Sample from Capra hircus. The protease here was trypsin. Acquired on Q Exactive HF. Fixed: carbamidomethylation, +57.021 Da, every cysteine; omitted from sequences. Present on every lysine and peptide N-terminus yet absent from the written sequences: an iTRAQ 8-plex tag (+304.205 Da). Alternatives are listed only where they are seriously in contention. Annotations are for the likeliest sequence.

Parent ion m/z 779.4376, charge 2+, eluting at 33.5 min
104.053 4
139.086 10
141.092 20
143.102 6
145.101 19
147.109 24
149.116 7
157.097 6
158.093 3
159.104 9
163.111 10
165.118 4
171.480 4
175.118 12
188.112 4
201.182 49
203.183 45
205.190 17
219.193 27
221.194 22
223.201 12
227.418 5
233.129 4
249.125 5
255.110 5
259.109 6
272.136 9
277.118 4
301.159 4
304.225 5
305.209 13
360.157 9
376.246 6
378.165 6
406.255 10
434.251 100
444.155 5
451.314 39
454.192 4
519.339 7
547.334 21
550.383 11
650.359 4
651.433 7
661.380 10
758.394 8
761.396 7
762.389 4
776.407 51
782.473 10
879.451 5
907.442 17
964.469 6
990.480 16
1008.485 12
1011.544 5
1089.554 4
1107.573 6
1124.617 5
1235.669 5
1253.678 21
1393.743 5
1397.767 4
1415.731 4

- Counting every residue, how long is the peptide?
  8 amino acid residues.

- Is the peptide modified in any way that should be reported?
  No, none to report.

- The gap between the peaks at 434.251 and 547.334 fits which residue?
  For a gap of 113.083, the match is leucine or isoleucine (L/I), with residue mass 113.084.

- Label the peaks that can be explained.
  451.314 = y1 +K, 550.383 = y2 +V, 651.433 = y3 +T, 782.473 = y4 +M, 1011.544 = y6 +ND, 1124.617 = y7 +I, 434.251 = b1 +E, 547.334 = b2 +I, 661.380 = b3 +N, 776.407 = b4 +D, 907.442 = b5 +M, 1008.485 = b6 +T, 1107.573 = b7 +V, 758.394 = b4-18, 990.480 = b6-18, 1089.554 = b7-18, 406.255 = a1, 519.339 = a2, 879.451 = a5, 104.053 = imm(M), 305.209 = intact tag

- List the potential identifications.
  EINDMTVK
Match probability: 99%

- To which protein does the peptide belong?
  10-formyltetrahydrofolate dehydrogenase (ALDH1L2, A0A452FAC4), residues 433 to 440 (other genes whose proteins hold it: 1).

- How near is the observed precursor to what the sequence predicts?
  Theory gives m/z 779.4420; the error is then -5.6 ppm.

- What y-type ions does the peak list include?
  y1, y2, y3, y4, y6 and y7.

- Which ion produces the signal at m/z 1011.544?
  m/z 1011.544 is labelled y6, which refers to the last 6 residues (NDMTVK), charge 1+.